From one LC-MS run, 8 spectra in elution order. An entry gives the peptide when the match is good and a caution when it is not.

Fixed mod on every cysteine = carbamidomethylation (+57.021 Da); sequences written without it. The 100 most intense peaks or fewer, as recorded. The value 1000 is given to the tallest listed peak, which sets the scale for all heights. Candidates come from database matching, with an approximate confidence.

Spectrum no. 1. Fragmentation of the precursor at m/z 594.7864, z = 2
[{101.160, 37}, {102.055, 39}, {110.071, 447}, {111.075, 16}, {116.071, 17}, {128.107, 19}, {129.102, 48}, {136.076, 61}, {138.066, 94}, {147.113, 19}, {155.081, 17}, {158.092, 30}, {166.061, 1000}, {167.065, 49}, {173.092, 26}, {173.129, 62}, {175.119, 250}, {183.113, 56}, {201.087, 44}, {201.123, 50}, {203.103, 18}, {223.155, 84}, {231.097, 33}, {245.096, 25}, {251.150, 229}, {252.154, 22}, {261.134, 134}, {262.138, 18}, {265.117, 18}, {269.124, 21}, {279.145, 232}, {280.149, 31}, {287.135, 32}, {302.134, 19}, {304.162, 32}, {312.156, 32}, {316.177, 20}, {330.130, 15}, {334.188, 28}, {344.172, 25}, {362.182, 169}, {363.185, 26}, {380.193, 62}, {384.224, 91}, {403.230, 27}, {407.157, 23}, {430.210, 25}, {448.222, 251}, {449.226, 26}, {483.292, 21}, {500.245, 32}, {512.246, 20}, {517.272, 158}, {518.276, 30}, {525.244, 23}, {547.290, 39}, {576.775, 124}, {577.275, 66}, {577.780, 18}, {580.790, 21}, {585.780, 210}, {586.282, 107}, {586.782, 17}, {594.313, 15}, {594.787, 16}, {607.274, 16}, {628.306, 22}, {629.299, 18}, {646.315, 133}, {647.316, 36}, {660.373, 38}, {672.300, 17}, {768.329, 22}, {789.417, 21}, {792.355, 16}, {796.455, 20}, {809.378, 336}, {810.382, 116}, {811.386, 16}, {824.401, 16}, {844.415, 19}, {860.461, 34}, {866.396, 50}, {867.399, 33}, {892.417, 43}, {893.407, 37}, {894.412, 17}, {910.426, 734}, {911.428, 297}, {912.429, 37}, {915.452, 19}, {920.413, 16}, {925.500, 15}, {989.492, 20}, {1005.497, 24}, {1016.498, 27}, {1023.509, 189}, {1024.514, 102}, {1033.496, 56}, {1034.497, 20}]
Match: [Formyl]-HLTYENVER
Reliability: 90%
Backbone bonds with an ion: 8 of 8; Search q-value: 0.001
Labelled peaks:
175.119 y1
304.162 y2
403.230 y3
517.272 y4
646.315 y5
809.378 y6
910.426 y7
1023.509 y8
166.061 b1
279.145 b2
380.193 b3
672.300 b5
158.092 y1-NH3
287.135 y2-NH3
500.245 y4-NH3
628.306 y5-H2O
792.355 y6-NH3
892.417 y7-H2O
893.407 y7-NH3
1005.497 y8-H2O
261.134 b2-H2O
362.182 b3-H2O
525.244 b4-H2O
768.329 b6-H2O
138.066 a1
251.150 a2
585.780 precursor-H2O++
594.787 precursor++
265.117 int TY
407.157 int YEN
102.055 immonium E
110.071 immonium H
136.076 immonium Y
111.075 immonium H M+1
167.065 b1 M+1
252.154 a2 M+1
262.138 b2-H2O M+1
280.149 b2 M+1
363.185 b3-H2O M+1
518.276 y4 M+1
586.282 precursor-H2O++ M+1
586.782 precursor-H2O++ M+2
647.316 y5 M+1
810.382 y6 M+1
811.386 y6 M+2
894.412 y7-NH3 M+1
911.428 y7 M+1
912.429 y7 M+2
1024.514 y8 M+1

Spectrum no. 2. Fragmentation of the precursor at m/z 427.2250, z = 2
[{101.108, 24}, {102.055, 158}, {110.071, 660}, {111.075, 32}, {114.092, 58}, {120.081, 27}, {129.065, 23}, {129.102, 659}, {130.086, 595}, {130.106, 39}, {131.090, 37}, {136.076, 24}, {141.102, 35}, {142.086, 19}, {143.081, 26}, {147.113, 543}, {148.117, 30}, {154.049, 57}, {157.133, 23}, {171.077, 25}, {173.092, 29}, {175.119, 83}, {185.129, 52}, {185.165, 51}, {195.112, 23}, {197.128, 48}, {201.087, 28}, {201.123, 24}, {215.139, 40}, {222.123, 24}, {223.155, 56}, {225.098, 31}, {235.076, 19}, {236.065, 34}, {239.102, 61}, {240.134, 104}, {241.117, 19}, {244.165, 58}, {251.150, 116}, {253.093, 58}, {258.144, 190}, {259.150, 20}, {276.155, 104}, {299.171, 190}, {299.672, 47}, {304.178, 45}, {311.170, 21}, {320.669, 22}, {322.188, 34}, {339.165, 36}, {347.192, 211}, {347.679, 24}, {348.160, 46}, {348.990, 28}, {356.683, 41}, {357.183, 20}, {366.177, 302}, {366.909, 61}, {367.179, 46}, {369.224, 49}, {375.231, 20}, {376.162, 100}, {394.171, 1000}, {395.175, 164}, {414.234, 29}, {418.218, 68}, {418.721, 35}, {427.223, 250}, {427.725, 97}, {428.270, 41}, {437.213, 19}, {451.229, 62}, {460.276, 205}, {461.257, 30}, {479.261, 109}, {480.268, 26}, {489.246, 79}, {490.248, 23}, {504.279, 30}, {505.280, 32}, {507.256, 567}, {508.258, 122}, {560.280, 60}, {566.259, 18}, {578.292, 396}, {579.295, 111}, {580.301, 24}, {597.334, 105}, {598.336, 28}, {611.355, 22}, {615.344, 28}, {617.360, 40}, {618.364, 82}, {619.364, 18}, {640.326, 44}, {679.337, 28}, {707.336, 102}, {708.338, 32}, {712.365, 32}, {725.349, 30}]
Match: [Formyl]-LDHLAEK
Reliability: 85%
Backbone bonds with an ion: 6 of 6; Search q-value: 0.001
Labelled peaks:
147.113 y1
276.155 y2
347.192 y3
460.276 y4
597.334 y5
299.171 y5++
712.365 y6
356.683 y6++
142.086 b1
394.171 b3
507.256 b4
578.292 b5
707.336 b6
129.102 y1-H2O
130.086 y1-NH3
258.144 y2-H2O
347.679 y6-H2O++
239.102 b2-H2O
376.162 b3-H2O
489.246 b4-H2O
560.280 b5-H2O
114.092 a1
366.177 a3
479.261 a4
679.337 a6
418.218 precursor-H2O++
427.223 precursor++
157.133 int LA-CO
173.092 int AE-CO
185.129 int LA
201.087 int AE
223.155 int HL-CO
225.098 int DH-CO
251.150 int HL
253.093 int DH
322.188 int HLA
437.213 int DHLA
451.229 int HLAE
101.108 immonium K
102.055 immonium E
110.071 immonium H
111.075 immonium H M+1
130.106 y1-H2O M+1
131.090 y1-NH3 M+1
148.117 y1 M+1
259.150 y2-H2O M+1
299.672 y5++ M+1
357.183 y6++ M+1
367.179 a3 M+1
395.175 b3 M+1
418.721 precursor-H2O++ M+1
427.725 precursor++ M+1
480.268 a4 M+1
490.248 b4-H2O M+1
508.258 b4 M+1
579.295 b5 M+1
580.301 b5 M+2
598.336 y5 M+1
708.338 b6 M+1

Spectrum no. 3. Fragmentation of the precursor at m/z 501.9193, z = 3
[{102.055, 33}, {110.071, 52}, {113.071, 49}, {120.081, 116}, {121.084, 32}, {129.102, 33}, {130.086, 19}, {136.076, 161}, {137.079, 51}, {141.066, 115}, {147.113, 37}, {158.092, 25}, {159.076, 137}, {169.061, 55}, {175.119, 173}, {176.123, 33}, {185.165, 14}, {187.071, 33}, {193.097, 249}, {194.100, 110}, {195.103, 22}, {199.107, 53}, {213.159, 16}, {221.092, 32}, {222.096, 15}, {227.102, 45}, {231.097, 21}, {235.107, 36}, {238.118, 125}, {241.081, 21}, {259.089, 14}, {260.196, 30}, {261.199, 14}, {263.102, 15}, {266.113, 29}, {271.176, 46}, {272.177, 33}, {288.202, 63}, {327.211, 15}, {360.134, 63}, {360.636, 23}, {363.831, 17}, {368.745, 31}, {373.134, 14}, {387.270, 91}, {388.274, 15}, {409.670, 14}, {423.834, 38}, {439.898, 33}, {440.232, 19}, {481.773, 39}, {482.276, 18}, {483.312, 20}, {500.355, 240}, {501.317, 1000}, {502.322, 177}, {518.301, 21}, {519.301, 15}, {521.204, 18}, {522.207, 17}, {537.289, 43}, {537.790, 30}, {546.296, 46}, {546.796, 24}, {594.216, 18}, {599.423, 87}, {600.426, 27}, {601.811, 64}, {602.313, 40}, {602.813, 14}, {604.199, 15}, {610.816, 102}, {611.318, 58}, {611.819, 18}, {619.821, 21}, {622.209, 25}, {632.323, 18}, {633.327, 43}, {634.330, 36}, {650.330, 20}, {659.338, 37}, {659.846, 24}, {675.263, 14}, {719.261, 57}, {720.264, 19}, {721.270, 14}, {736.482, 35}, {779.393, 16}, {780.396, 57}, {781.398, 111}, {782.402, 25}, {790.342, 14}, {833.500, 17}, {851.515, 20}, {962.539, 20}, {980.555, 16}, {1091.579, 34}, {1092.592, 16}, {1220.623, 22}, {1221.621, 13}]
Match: unassigned

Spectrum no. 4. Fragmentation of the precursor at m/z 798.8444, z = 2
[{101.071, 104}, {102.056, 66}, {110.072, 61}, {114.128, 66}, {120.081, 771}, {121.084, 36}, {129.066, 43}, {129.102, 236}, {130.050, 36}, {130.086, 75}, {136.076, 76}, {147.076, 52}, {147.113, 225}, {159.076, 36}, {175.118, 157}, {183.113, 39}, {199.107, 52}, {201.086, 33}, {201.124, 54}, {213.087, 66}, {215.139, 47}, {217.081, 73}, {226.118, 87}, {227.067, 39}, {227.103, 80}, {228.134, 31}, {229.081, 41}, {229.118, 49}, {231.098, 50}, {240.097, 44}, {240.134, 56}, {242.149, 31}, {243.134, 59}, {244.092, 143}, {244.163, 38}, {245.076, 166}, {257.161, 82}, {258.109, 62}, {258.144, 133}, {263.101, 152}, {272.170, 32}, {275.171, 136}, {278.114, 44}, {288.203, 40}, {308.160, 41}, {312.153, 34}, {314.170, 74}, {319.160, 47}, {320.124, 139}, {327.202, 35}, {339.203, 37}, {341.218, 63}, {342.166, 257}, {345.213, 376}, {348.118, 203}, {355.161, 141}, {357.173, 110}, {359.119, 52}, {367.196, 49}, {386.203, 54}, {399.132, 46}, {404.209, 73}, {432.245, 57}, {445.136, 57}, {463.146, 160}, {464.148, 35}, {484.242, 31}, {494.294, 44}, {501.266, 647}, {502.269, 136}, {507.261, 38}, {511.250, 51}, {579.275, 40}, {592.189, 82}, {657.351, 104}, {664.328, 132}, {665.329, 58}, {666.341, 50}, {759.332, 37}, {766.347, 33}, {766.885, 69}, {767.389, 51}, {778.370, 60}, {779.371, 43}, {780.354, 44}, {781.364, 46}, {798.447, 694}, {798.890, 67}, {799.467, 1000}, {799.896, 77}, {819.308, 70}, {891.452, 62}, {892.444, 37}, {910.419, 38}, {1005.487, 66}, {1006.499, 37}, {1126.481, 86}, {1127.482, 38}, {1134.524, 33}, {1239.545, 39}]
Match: [Formyl]-GDFDENLNYPEQK
Reliability: 85%
Backbone bonds with an ion: 10 of 12; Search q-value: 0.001; From protein: Vacuolar protein sorting-associated protein 29 (VPS29, Q9UBQ0); Location: 61-73
Labelled peaks:
147.113 y1
275.171 y2
404.209 y3
501.266 y4
664.328 y5
778.370 y6
891.452 y7
1005.487 y8
1134.524 y9
348.118 b3
463.146 b4
592.189 b5
819.308 b7
129.102 y1-H2O
130.086 y1-NH3
257.161 y2-H2O
258.144 y2-NH3
386.203 y3-H2O
484.242 y4-NH3
445.136 b4-H2O
320.124 a3
355.161 int PEQ
357.173 int ENL
359.119 int DEN
101.071 immonium Q
102.056 immonium E
120.081 immonium F
136.076 immonium Y
121.084 immonium F M+1
464.148 b4 M+1
502.269 y4 M+1
665.329 y5 M+1
779.371 y6 M+1
1006.499 y8 M+1

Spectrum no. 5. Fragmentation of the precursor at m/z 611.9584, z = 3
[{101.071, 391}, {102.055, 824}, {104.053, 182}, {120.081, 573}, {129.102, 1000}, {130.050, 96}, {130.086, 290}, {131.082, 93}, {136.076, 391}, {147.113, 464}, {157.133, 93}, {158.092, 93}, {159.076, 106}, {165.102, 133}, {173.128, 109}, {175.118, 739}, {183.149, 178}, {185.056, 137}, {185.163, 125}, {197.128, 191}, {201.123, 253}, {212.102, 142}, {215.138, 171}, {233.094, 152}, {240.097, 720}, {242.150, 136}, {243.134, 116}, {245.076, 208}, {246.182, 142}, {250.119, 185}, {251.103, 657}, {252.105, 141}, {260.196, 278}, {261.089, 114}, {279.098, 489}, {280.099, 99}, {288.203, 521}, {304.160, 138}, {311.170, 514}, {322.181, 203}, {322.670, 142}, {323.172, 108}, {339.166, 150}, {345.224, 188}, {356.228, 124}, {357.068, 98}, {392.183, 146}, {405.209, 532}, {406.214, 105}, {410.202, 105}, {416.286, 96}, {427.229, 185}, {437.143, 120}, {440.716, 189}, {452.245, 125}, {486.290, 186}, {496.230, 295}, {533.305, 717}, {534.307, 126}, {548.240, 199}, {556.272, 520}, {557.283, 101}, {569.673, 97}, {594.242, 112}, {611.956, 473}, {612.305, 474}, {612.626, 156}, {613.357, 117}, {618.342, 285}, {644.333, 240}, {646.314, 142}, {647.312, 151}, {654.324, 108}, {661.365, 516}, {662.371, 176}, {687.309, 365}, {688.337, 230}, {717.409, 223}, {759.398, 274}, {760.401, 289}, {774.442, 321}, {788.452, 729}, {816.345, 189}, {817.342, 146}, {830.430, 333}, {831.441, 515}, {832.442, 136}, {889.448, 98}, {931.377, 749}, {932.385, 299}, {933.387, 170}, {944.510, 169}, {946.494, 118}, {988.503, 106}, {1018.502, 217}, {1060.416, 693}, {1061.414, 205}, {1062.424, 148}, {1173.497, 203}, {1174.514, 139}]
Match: [Formyl]-RIEEMEDELQKTER
Reliability: 75%
Labelled peaks:
175.118 y1
304.160 y2
405.209 y3
533.305 y4
661.365 y5
774.442 y6
452.245 y7++
1018.502 y8
427.229 b3
556.272 b4
687.309 b5
816.345 b6
931.377 b7
1060.416 b8
1173.497 b9
158.092 y1-NH3
644.333 y5-NH3
322.181 y5-H2O++
322.670 y5-NH3++
410.202 b3-NH3
611.956 precursor+++
101.071 immonium Q
102.055 immonium E
104.053 immonium M
323.172 y5-NH3++ M+1
406.214 y3 M+1
534.307 y4 M+1
662.371 y5 M+1
817.342 b6 M+1
932.385 b7 M+1
933.387 b7 M+2
1061.414 b8 M+1
1062.424 b8 M+2

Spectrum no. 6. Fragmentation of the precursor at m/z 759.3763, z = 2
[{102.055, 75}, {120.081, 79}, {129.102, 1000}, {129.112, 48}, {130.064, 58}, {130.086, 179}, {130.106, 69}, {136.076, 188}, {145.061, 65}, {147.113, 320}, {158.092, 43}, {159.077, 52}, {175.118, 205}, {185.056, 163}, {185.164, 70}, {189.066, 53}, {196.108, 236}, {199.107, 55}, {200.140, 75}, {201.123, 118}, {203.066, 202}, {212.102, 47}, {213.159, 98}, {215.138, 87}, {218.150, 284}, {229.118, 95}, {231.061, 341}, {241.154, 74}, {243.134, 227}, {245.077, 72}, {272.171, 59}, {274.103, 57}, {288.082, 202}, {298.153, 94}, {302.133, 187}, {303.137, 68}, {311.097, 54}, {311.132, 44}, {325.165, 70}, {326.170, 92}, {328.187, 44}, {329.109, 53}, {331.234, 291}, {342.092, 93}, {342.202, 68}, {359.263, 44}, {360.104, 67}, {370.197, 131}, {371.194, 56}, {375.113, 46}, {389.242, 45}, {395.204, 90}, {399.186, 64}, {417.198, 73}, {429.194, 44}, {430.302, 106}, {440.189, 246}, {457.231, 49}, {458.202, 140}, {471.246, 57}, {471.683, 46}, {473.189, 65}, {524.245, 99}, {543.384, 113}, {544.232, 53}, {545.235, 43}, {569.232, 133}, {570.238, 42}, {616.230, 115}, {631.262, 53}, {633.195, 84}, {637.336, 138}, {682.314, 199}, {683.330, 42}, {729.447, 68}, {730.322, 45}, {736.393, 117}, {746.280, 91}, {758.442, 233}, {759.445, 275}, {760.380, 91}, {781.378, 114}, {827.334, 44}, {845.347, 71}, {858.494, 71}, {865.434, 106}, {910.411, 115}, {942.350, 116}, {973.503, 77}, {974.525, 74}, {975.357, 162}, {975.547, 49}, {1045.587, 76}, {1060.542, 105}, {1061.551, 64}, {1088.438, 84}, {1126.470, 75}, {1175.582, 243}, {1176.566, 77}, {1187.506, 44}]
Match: [Formyl]-WKDSDEADLVLAK
Reliability: 90%
Backbone bonds with an ion: 10 of 12; From protein: Chromobox protein homolog 3 (CBX3, Q13185); Location: 142-154
Labelled peaks:
147.113 y1
218.150 y2
331.234 y3
430.302 y4
543.384 y5
729.447 y7
858.494 y8
973.503 y9
1060.542 y10
1175.582 y11
458.202 b3
975.357 b8
1088.438 b9
1187.506 b10
129.102 y1-H2O
130.086 y1-NH3
200.140 y2-H2O
201.123 y2-NH3
325.165 b2-H2O
440.189 b3-H2O
328.187 int DLV
429.194 int EADL
102.055 immonium E
1061.551 y10 M+1

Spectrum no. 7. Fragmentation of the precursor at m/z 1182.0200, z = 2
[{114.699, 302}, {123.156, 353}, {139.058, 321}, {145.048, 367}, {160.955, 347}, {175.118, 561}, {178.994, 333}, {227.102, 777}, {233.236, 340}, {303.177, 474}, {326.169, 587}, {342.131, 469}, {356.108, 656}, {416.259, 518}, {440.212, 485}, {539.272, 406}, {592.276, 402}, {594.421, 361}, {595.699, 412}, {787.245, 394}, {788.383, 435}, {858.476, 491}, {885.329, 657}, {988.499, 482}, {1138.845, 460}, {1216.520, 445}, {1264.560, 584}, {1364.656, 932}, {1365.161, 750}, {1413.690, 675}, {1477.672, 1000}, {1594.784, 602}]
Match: GEEEDPEVNVEM[Oxidation]SLQDEIQR as its M+1 isotope
Reliability: 90%
Backbone bonds with an ion: 7 of 19; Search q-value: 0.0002; From protein: WD repeat-containing protein 3 (WDR3, Q9UNX4); Location: 336-355
Labelled peaks:
175.118 y1
303.177 y2
416.259 y3
788.383 y6
988.499 y8
1264.560 y10
1477.672 y12
885.329 b8
1413.690 y12-CH4SO
326.169 int PEV
440.212 int PEVN

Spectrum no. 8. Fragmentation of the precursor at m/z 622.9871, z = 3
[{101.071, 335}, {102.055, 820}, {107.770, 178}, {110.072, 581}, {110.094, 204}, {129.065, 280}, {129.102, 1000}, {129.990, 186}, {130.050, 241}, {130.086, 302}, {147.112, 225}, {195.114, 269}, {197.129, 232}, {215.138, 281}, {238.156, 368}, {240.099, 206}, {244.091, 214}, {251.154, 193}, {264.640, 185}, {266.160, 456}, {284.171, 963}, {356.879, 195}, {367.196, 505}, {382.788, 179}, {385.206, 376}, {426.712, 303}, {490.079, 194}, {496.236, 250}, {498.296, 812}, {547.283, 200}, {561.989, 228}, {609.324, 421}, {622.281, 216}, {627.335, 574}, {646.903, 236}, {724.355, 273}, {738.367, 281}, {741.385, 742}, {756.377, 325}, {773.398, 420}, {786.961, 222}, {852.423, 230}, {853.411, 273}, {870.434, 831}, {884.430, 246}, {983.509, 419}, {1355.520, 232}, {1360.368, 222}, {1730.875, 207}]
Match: [Formyl]-VKELEEQLENETLHK
Reliability: 90%
Backbone bonds with an ion: 9 of 14; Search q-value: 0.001; From protein: Shootin-1 (SHTN1, A0MZ66); Location: 287-301
Labelled peaks:
147.112 y1
284.171 y2
741.385 y6
870.434 y7
983.509 y8
385.206 b3
498.296 b4
627.335 b5
756.377 b6
884.430 b7
129.102 y1-H2O
130.086 y1-NH3
266.160 y2-H2O
724.355 y6-NH3
852.423 y7-H2O
853.411 y7-NH3
426.712 y7-H2O++
547.283 y9-H2O++
238.156 b2-H2O
367.196 b3-H2O
609.324 b5-H2O
738.367 b6-H2O
197.129 int TL-H2O
215.138 int TL
244.091 int EN
101.071 immonium Q
102.055 immonium E
110.072 immonium H

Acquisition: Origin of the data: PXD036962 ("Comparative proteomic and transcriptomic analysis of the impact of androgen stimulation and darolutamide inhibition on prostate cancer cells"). The sample comes from Homo sapiens. Experimental condition: strain: VCaP; material: prostate cancer cell line. Digestion enzyme: trypsin. Spectra were acquired by HCD fragmentation; the instrument was Q Exactive Plus.